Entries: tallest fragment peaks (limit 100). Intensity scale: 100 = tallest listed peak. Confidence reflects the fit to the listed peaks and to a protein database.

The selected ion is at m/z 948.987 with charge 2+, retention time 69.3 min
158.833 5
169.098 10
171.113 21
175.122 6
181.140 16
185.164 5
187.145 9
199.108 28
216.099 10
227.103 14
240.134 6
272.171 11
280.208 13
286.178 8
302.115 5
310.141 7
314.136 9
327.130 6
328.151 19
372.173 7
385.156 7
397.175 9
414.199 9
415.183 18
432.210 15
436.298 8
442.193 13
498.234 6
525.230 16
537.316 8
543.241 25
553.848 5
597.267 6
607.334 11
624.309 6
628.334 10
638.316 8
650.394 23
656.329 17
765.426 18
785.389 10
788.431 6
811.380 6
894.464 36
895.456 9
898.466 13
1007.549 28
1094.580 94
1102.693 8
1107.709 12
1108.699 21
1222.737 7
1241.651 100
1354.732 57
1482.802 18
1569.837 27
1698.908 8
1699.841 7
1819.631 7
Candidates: {"TPESQLFSIEDIQEVR(+6)": "secure"}
Mods: a heavy SILAC label on R16
Chemical formula: C76[13C]6H131N21O30
Bonds covered: 14 of 15
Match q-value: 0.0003
From protein: 1-phosphatidylinositol 4,5-bisphosphate phosphodiesterase delta-1 (PLCD1, P51178)
Position in protein: 61-76
Species: Homo sapiens
Observed mass: 1895.959 Da
Order not fixed by the main ion series: Q13-E14
Interpreted peaks: 171.113 -> a2; 181.140 -> y1; 199.108 -> b2; 216.099 -> internal SQ; 227.103 -> internal PE; 280.208 -> y2; 310.141 -> b3-H2O; 314.136 -> internal PES; 328.151 -> b3; 397.175 -> b4-H2O; 415.183 -> b4; 442.193 -> internal PESQ; 525.230 -> b5-H2O; 537.316 -> y4; 543.241 -> b5; 628.334 -> a6; 638.316 -> b6-H2O; 650.394 -> y5; 656.329 -> b6; 765.426 -> y6; 785.389 -> b7-H2O; 894.464 -> y7; 898.466 -> y15++; 1007.549 -> y8; 1094.580 -> y9; 1241.651 -> y10; 1354.732 -> y11; 1482.802 -> y12; 1569.837 -> y13

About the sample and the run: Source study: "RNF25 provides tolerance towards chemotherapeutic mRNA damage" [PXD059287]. The sample was taken from Homo sapiens. The protease used was trypsin. Peptides were fragmented with HCD and the spectra were recorded on Q Exactive Plus.